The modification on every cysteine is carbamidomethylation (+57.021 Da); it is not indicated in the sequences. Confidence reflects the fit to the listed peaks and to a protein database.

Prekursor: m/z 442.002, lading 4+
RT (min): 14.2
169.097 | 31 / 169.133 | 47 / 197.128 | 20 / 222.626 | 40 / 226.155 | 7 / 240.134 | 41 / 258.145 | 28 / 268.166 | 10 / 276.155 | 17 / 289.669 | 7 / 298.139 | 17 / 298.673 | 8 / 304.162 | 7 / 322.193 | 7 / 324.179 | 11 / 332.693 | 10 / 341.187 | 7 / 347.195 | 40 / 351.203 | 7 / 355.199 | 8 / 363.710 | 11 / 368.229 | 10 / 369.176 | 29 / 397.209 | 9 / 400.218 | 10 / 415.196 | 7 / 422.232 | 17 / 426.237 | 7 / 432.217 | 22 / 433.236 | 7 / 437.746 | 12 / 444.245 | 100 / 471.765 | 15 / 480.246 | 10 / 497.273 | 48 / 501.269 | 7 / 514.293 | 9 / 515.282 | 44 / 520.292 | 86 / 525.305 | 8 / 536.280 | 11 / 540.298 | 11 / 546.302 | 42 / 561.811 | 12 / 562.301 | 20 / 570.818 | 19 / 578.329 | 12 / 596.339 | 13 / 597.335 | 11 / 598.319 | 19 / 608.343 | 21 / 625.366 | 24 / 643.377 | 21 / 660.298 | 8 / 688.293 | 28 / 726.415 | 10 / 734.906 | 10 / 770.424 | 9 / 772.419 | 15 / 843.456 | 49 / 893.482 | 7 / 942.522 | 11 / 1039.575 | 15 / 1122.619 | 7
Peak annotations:
276.155 → y2
347.195 → y3
444.245 → y4
222.626 → y4++
515.282 → y5
258.145 → y5++
643.377 → y6
322.193 → y6++
772.419 → y7
843.456 → y8
422.232 → y8++
942.522 → y9
471.765 → y9++
1039.575 → y10
520.292 → y10++
570.818 → y11++
734.906 → y14++
770.424 → y15++
546.302 → y16+++
226.155 → b2
368.229 → b4
497.273 → b5
625.366 → b6
726.415 → b7
363.710 → b7++
1122.619 → b11
561.811 → b11++
540.298 → b16+++
426.237 → y4-H2O
562.301 → y11-NH3++
351.203 → b4-NH3
480.246 → b5-NH3
240.134 → b5-H2O++
608.343 → b6-NH3
355.199 → b7-NH3++
437.746 → parent-NH3++++
169.097 → PA internal
169.133 → PV-CO internal
197.128 → PV internal
268.166 → PVA internal
298.139 → PAE internal
369.176 → PAAE internal
397.209 → PVAE internal
400.218 → AAEK internal
525.305 → PVAEK internal
596.339 → PVAEKA internal
598.319 → PAAEKT internal
Peptide: KPAAEKTPVAEKAPAEK - very high
Molecular formula: C78H133N21O25; Bond coverage: 16 of 16; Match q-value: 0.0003; From protein: Histone H2B (LOC104224777, A0A1U7WKK1); Protein positions: 13-29; Residues whose order the peaks leave open: none

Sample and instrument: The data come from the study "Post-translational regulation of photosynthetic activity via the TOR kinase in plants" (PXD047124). The sample was taken from Nicotiana benthamiana. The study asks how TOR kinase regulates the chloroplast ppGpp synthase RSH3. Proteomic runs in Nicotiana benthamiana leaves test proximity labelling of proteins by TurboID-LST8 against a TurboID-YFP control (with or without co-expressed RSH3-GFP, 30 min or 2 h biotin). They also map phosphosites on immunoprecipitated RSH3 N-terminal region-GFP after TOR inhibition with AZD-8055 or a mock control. Experimental condition: material: leaf. Protease: trypsin. Instrument = Q Exactive; fragmentation = HCD.